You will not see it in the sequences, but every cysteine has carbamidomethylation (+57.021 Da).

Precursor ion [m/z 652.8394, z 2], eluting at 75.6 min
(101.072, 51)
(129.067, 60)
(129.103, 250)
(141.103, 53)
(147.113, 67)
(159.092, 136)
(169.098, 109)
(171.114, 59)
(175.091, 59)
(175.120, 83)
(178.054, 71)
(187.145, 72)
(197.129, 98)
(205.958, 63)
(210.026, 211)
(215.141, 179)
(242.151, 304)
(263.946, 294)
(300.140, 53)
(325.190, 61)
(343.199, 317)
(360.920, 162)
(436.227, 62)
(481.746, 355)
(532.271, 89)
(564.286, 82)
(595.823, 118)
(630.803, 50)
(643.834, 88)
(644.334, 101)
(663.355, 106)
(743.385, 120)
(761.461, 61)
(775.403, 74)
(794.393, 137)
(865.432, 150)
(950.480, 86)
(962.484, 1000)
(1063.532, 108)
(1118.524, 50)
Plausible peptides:
1. GALTPAMVQSMAK (prob. 99%)
Mods: none | Calculated mass: 1303.6628 Da | Precursor mass error: +1.1 ppm | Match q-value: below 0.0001 | Residues the ladder does not order: G1-A2, S10-A12
Peak labels: 101.072 = a_2; 129.067 = b_2; 129.103 = y_1-H2O; 141.103 = int. PA-CO; 147.113 = y_1; 169.098 = int. PA; 187.145 = int. LT-CO; 197.129 = int. LT-H2O; 215.141 = int. LT; 242.151 = b_3; 300.140 = int. PAM; 325.190 = b_4-H2O; 343.199 = b_4; 436.227 = y_4; 481.746 = y_9^2; 532.271 = y_10^2; 564.286 = y_5; 643.834 = prec-H2O^2; 644.334 = prec-NH3^2; 663.355 = y_6; 794.393 = y_7; 865.432 = y_8; 962.484 = y_9; 1063.532 = y_10

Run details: Enzyme: trypsin. Mass spectrometer: Q Exactive.